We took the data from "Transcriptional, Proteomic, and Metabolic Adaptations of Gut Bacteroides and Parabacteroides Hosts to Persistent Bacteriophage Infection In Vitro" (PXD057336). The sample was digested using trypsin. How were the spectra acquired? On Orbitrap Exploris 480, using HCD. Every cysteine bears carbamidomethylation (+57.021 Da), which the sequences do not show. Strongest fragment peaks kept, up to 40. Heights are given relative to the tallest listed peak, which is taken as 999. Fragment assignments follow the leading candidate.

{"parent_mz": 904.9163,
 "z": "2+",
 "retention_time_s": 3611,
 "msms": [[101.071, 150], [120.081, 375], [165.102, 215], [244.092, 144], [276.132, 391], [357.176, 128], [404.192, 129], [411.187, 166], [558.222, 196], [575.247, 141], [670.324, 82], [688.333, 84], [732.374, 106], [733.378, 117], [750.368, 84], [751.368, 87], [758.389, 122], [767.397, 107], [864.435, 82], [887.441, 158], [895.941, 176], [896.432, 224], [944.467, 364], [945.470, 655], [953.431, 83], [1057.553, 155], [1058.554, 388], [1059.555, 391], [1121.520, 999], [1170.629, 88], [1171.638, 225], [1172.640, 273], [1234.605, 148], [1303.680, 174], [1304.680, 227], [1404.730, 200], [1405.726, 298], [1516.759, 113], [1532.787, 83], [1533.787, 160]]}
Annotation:
101.071	a1
244.092	b2
357.176	b3
411.187	b4-NH3
558.222	b5-NH3
575.247	b5
670.324	b6-H2O
688.333	b6
953.431	y9
1121.520	y11
1234.605	y12
Call: QDIAM[Oxidation]LPAGNDYSQAAK
Assignment confidence: 80%
Runners-up: none
Observed mass: 1807.818 Da